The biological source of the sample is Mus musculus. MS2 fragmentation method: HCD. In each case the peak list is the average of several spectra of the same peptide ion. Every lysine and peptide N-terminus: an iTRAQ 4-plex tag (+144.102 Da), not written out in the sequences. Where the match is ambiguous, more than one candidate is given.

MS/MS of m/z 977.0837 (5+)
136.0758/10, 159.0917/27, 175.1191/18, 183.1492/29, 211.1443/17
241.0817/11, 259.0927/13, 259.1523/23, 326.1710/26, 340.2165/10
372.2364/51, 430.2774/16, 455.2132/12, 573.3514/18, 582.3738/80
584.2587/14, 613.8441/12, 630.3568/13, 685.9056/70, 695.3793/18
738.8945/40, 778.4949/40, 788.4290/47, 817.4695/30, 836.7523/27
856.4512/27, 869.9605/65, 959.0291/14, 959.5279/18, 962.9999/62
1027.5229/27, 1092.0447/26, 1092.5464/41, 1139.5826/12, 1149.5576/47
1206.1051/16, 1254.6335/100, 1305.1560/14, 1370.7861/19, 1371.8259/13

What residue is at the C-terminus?
Arginine, R.

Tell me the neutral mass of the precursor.
4880.382 Da = 5 × (m/z − 1.00728).

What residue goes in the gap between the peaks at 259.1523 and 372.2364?
For a gap of 113.0841, the match is leucine or isoleucine (L/I), with residue mass 113.0841.

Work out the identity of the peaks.
175.1191 y1 | 430.2774 y4 | 630.3568 y6 | 856.4512 y8 | 613.8441 y11++ | 695.3793 y12++ | 738.8945 y13++ | 788.4290 y14++ | 869.9605 y15++ | 962.9999 y16++ | 1027.5229 y17++ | 1092.0447 y18++ | 1149.5576 y19++ | 1206.1051 y20++ | 1254.6335 y21++ | 836.7523 y21+++ | 1305.1560 y22++ | 259.1523 b1 | 372.2364 b2 | 582.3738 b4 | 778.4949 b6 | 573.3514 b9++ | 685.9056 b11++ | 817.4695 b14-H3PO4++ | 959.0291 b17-H3PO4++ | 183.1492 int LP-CO | 211.1443 int LP | 241.0817 int EE-H2O | 259.0927 int EE | 326.1710 int PLD | 455.2132 int PLDE | 584.2587 int PLDEE | 136.0758 immonium Y | 159.0917 immonium W | 959.5279 b17-H3PO4++ iso1 | 1092.5464 y18++ iso1

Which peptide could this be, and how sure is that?
NLPLPVPNRPQPPS[+79.9663]PGEEETPLDEEWYVSYITRPEAEAALR [95%]

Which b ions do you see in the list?
b1, b2, b4, b6, b9 and b11.

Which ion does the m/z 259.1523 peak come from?
Peak at m/z 259.1523, assigned b1: the first residue (N), charge 1+.

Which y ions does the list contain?
y1, y4, y6, y8, y11, y12, y13, y14, y15, y16, y17, y18, y19, y20, y21 and y22.

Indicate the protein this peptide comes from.
Lymphocyte cytosolic protein 2 (Lcp2, Q60787), residues 397 to 437.